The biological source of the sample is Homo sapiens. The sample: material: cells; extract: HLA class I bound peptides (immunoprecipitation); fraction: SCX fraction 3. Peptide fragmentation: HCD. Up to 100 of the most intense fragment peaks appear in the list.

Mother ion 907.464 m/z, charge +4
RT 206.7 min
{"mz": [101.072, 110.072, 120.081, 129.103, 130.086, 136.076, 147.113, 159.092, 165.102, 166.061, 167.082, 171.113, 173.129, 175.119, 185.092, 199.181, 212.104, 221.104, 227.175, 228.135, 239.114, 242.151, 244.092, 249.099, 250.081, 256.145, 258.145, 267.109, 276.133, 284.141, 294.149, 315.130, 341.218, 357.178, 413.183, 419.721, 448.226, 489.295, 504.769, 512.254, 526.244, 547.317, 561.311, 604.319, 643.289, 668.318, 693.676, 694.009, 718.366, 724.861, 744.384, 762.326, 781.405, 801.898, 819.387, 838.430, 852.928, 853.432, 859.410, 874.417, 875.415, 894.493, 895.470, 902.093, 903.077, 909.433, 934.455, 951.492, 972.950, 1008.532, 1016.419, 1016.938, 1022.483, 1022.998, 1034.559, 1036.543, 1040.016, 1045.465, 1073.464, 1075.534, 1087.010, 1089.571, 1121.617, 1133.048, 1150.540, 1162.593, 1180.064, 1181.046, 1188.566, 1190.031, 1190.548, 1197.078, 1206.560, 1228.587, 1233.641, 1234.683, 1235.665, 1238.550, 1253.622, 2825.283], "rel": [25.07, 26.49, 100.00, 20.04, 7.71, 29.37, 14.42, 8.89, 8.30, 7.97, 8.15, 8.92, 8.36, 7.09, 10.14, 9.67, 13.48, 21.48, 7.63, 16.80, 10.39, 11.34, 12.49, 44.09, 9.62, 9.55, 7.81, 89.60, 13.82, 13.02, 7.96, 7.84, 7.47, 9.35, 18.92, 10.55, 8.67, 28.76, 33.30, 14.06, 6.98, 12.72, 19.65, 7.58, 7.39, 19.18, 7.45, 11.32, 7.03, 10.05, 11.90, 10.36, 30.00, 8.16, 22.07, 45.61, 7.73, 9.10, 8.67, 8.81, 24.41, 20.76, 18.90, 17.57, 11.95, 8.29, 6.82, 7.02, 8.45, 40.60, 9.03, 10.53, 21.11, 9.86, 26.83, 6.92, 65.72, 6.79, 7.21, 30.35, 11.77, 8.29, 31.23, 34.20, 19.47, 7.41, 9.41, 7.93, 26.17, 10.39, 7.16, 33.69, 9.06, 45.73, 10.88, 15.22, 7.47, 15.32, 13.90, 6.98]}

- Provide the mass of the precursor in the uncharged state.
  Result 3625.827 Da; calc: (m/z − 1.00728) × 4.

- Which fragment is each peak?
  immonium Q = 101.072; immonium H = 110.072; y1-H2O = 129.103; y1-NH3 = 130.086; immonium Y = 136.076; y1 = 147.113; immonium W = 159.092; int LG = 171.113; int LL-CO = 199.181; int PN = 212.104; int LL = 227.175; int LGG = 228.135; int IQ = 242.151; int QD = 244.092; y4-NH3²⁺ = 294.149; int QDA = 315.130; int LLGG = 341.218; int IQD = 357.178; y6²⁺ = 419.721; y3 = 489.295; b10²⁺ = 504.769; b4 = 526.244; b11²⁺ = 561.311; y4 = 604.319; b6 = 668.318; y17³⁺ = 693.676; y17³⁺+i = 694.009; b7 = 781.405; y6 = 838.430; y14²⁺ = 852.928; y14²⁺+i = 853.432; b8 = 894.493; y15²⁺ = 934.455; b10 = 1008.532; y8 = 1034.559; y17²⁺ = 1040.016; y18²⁺ = 1075.534; b11 = 1121.617; y19²⁺ = 1133.048; y20-NH3²⁺ = 1188.566; y20²⁺ = 1197.078; y10 = 1233.641; b12 = 1234.683; y21²⁺ = 1253.622

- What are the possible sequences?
  LM[+15.9949]HQAALLGGLIQDAPNYGWEVAQPVPHDWRK, 0.99

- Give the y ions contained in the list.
  y1, y3, y4, y6, y8, y10, y14, y15, y17, y18, y19, y20 and y21.